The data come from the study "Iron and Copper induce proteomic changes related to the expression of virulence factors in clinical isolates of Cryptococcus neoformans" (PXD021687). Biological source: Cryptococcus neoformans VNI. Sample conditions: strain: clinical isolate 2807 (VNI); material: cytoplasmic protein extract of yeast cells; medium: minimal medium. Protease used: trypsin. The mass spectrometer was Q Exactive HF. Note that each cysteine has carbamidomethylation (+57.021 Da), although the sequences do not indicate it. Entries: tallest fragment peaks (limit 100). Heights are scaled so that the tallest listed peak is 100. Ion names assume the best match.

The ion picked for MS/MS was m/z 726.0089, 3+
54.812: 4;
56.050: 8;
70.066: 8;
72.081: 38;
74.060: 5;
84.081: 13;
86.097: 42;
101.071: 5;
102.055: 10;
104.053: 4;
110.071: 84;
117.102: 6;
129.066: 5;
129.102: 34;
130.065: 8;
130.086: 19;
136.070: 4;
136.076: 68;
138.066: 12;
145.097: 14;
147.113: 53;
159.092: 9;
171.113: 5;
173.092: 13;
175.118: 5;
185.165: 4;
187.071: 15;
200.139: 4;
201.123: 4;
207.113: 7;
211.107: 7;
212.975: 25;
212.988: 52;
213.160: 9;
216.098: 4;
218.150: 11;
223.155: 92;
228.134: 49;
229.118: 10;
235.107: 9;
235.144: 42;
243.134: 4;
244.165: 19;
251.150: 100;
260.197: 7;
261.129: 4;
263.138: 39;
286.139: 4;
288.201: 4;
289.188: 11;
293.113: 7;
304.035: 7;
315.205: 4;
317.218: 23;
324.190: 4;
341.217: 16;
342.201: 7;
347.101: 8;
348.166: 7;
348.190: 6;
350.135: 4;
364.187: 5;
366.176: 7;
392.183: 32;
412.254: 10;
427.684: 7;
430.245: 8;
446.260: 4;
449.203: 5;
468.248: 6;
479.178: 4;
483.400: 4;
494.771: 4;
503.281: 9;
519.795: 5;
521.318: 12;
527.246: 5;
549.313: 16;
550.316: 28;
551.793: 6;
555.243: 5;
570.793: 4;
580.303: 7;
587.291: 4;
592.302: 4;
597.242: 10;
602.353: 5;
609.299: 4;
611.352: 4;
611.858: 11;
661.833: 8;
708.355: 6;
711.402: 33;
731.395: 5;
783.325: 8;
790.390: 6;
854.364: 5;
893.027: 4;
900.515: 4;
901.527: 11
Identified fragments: y(1)+ +K (147.113); y(1)++ (74.060); y(2)+ +L (260.197); y(3)+ +G (317.218); y(4)+ +E (446.260); y(5)+ +G (503.281); y(6)+ +V (602.353); y(7)+ +E (731.395); y(8)++ +K (430.245); y(9)++ +E (494.771); y(10)++ +N (551.793); y(11)++ +G (580.303); y(12)++ +Y (661.833); y(14)++ +WA (790.390); b(2)+ +HI (251.150); b(3)+ +D (366.176); b(5)+ +CA (597.242); b(6)+ +W (783.325); b(7)+ +A (854.364); b(7)++ (427.684); y(1)-H2O+ (129.102); y(1)-NH3+ (130.086); b(3)-H2O+ (348.166); a(2)+ (223.155); internal GL (171.113); internal GE (187.071); internal ID-CO (201.123); internal AY-CO (207.113); internal ID (229.118); internal AY (235.107); internal EVG (286.139); internal DCA (347.101); immonium V (72.081); immonium K-NH3 (84.081); immonium L/I (86.097); immonium E (102.055); immonium H (110.071); immonium Y (136.076); immonium W (159.092)
Proposed peptide: HIDCAWAYGNEKEVGEGLK
Probability correct: 99%
Modified residues: only the fixed ones | Molecular formula: C95H142N26O31S | Precursor mass error: -0.3 ppm | Bond coverage: 16 of 18 | Source protein: Alcohol dehydrogenase (NADP ) (CNAG_01896, J9VUF9) | Stretches of unproven order: H1-I2, C4-A5
Further peaks fit a co-eluting peptide: VQIAHPSALLEAAK (2+, m/z 724.42): y(2)+ (218.150); b(2)+ (228.134); y(3)+ (289.188); b(3)+ (341.217); b(4)+ (412.254); b(5)+ (549.313)